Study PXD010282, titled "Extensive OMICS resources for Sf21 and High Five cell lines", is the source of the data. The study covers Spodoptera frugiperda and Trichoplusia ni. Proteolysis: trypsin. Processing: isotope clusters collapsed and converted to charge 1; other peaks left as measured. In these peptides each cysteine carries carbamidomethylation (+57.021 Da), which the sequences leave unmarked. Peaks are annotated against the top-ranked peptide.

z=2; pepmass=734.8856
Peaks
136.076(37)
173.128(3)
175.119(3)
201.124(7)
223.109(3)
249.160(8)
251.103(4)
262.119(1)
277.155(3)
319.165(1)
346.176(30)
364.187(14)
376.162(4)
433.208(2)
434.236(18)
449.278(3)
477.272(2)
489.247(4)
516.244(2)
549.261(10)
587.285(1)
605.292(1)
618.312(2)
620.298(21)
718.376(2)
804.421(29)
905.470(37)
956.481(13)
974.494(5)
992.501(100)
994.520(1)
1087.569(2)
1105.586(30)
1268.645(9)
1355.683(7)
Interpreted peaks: 175.119 is y1 +R; 434.236 is y4 +SAT; 549.261 is y5 +D; 620.298 is y6 +A; 804.421 is y8 +AL; 905.470 is y9 +T; 992.501 is y10 +S; 1105.586 is y11 +L; 1268.645 is y12 +Y; 1355.683 is y13 +S; 201.124 is b2 +LS; 364.187 is b3 +Y; 477.272 is b4 +L; 974.494 is y10-H2O; 1087.569 is y11-H2O; 346.176 is b3-H2O; 718.376 is b7-H2O; 173.128 is a2; 449.278 is a4; 223.109 is SY-CO internal; 249.160 is YL-CO internal; 251.103 is SY internal; 277.155 is YL internal; 136.076 is Y immonium
Top candidate: LSYLSTALADSATR
Certainty: high
Other candidates: none
Molecular formula: C63H105N17O23; Explained intensity: 92%; Bonds covered: 10 of 13; From protein: Proteasome-associated protein ECM29 homolog (LOC113495072, A0A7E5VME0); Residues: 1355-1368; Organism: Trichoplusia ni; Observed mass: 1467.757 Da; Residues whose order the peaks leave open: A7-L8, S11-T13